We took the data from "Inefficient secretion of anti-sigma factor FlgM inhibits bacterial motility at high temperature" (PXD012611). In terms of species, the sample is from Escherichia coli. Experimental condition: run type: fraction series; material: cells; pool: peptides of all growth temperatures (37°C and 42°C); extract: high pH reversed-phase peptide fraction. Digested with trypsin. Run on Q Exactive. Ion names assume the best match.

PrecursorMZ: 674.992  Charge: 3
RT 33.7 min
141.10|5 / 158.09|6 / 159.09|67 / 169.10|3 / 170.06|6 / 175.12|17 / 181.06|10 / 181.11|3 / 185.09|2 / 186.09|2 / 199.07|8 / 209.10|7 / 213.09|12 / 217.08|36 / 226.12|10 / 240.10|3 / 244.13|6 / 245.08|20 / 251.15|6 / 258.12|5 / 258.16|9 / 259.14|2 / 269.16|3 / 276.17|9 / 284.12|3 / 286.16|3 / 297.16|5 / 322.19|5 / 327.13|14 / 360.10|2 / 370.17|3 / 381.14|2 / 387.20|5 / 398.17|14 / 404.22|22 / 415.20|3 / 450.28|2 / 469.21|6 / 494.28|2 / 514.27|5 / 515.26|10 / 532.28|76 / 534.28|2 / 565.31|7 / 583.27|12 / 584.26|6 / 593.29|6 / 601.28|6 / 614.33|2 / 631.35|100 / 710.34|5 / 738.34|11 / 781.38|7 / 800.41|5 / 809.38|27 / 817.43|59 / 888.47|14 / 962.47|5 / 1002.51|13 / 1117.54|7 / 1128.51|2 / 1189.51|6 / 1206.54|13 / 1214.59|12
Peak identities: 175.12 (y1 +R), 276.17 (y2 +T), 404.22 (y3 +Q), 532.28 (y4 +Q), 631.35 (y5 +V), 817.43 (y6 +W), 888.47 (y7 +A), 1002.51 (y8 +N), 1117.54 (y9 +D), 1214.59 (y10 +P), 245.08 (b2 +DE), 360.10 (b3 +D), 601.28 (b5 +KL), 738.34 (b6 +H), 809.38 (b7 +A), 1206.54 (b11), 158.09 (y1-NH3), 259.14 (y2-NH3), 387.20 (y3-NH3), 514.27 (y4-H2O), 515.26 (y4-NH3), 614.33 (y5-NH3), 800.41 (y6-NH3), 583.27 (b5-H2O), 1189.51 (b11-NH3), 217.08 (a2), 710.34 (a6), 781.38 (a7), 141.10 (int(AP-CO)), 169.10 (int(AP)), 181.11 (int(HA-CO)), 185.09 (int(PD-CO)), 186.09 (int(NA)), 209.10 (int(HA)), 213.09 (int(PD)), 244.13 (int(DK)), 251.15 (int(LH)), 258.12 (int(AW)), 258.16 (int(WV-CO)), 284.12 (int(APD)), 286.16 (int(WV)), 322.19 (int(LHA)), 327.13 (int(PDN)), 398.17 (int(APDN)), 450.28 (int(KLHA)), 494.28 (int(DKLH)), 159.09 (imm W)
Call: DEDKLHAPDNAWVQQTR (99%)
PTMs: none; Share of listed intensity explained: 89%; Bond coverage: 14 of 16; Protein match: Glucans biosynthesis protein G (mdoG, P67556); Measured neutral mass: 2021.954 Da; Residues the ladder does not order: D1-E2, K4-L5